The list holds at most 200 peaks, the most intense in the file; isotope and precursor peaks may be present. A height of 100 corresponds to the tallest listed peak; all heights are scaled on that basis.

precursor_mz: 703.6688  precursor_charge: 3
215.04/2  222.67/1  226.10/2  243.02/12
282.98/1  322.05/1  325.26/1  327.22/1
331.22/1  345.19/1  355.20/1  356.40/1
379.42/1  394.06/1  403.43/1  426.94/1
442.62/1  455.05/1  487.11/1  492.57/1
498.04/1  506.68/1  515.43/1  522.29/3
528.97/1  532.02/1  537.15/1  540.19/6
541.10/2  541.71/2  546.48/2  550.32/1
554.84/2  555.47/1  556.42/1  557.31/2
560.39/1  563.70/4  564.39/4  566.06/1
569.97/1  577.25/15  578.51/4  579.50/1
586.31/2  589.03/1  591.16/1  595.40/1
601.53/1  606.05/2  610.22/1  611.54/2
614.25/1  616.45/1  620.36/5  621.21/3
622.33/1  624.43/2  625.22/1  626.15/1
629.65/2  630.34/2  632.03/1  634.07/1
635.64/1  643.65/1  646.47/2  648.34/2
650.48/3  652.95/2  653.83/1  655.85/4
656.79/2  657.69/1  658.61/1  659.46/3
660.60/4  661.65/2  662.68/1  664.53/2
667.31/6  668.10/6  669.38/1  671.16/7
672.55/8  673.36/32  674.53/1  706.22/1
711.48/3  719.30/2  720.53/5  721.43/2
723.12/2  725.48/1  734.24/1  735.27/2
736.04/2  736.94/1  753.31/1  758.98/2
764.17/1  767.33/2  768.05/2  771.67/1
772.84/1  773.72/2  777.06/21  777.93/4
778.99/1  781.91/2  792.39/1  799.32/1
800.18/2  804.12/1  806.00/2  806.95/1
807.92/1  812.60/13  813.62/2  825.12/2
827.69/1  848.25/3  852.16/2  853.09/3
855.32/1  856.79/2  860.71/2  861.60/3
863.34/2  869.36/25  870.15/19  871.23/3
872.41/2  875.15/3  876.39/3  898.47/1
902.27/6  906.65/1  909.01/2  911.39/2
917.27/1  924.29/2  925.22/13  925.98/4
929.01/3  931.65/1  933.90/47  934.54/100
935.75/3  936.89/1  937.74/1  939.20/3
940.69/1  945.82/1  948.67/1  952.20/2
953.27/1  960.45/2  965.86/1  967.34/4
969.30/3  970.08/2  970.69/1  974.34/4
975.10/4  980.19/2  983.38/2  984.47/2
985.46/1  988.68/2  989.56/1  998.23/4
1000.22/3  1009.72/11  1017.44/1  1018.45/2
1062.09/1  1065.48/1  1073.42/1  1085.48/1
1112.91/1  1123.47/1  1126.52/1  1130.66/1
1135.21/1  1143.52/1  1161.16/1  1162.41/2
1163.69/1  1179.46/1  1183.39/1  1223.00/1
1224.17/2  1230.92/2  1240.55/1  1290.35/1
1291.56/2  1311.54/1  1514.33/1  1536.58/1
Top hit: (cam)-NAENAIEALKEYEPEM(ox)GK
Chance of being right: 75%
Precursor neutral mass: 2107.985 Da
What each peak is:
577.25 y5
869.36 y7 +YE
998.23 y8 +E
563.70 y9++ +K
620.36 y10++ +L
655.85 y11++ +A
720.53 y12++ +E
777.06 y13++ +I
812.60 y14++ +A
933.90 y16++ +EN
243.02 b2 +(cam)-NA
557.31 b5 +ENA
983.38 b9
226.10 b2-NH3
540.19 b5-NH3
215.04 a2
925.22 y16-H2O++ or y16-NH3++
541.10 b5-NH3 isotope

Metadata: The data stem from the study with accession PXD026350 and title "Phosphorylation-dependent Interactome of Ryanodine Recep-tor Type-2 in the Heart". This sample is of Mus musculus origin. Sample conditions: material: heart ventricle lysate. The digestion used trypsin. The instrument was LTQ Orbitrap Discovery, and the fragmentation method was CID. Fragment tolerance: 0.5 m/z.